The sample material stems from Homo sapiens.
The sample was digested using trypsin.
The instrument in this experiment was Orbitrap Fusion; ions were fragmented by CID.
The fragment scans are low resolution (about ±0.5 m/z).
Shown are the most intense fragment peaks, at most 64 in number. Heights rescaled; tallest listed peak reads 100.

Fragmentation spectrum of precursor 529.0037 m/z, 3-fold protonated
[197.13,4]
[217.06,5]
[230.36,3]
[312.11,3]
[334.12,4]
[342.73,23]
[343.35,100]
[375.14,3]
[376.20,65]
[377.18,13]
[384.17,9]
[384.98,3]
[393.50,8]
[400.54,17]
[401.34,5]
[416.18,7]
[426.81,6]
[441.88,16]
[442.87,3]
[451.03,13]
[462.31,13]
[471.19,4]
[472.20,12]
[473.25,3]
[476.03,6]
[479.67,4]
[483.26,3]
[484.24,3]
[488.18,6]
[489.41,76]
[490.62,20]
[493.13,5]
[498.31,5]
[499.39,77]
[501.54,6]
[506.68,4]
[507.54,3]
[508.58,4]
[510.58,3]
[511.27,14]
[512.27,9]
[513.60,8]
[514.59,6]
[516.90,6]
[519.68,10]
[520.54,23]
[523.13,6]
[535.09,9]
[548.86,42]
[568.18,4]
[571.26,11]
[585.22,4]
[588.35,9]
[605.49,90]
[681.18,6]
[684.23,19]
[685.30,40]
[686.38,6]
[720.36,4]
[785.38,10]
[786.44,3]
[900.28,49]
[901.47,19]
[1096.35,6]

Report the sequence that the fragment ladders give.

For precursor m/z 529.0037 and charge 3+: neutral mass 1583.989 Da.

Series: y; read from: C-terminus; start: water plus a proton (19.018):
y1 376.20: +357.18 = K(+229.16)
y2 489.41: +113.21 = L/I
y3 588.35: +98.94 = V
y4 685.30: +96.95 = P
Delta mass, final y ion to intact peptide (MH+): 899.70 = an unassigned stretch

The b ions, taken from the N-terminus, build up from a proton (1.007):
b2 472.20: +471.19 = a mass that would fit E + L/I, or N + Q, after taking off the terminal +229.16
b3 571.26: +99.06 = V
b4 684.23: +112.97 = L/I
b5 785.38: +101.15 = T

b 785.38 plus y 685.30 differs from the neutral mass plus two protons by 115.32 = D

Putting the steps together: (471.19 Da)VLTDPVLK[TMT6plex]. This is not a full sequence. L is written for L/I.

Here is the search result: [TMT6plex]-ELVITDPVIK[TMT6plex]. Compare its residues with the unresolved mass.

- [TMT6plex]-EL: calculated 471.290, observed 471.19
Calculated mass 1583.990 Da; observed 1583.989 Da.

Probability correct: 99%
Assigned peaks: y4++ = 343.35 | b9++ = 605.49 | b7++ = 499.39 | y2+ = 489.41 | y1+ = 376.20 | b8++ = 548.86 | y4+ = 685.30 | b4++ = 342.73 | b4+ = 684.23 | y5++ = 400.54 | b6-H2O++ = 441.88 | b6++ or y6++ = 451.03 | y1+ isotope = 377.18 | b2+ = 472.20 | b3+ = 571.26 | b5+ = 785.38 | y3+ = 588.35 | b5-H2O++ = 384.17 | b5++ = 393.50 | y4+ isotope = 686.38 | b5+ isotope = 786.44 | b2+ isotope = 473.25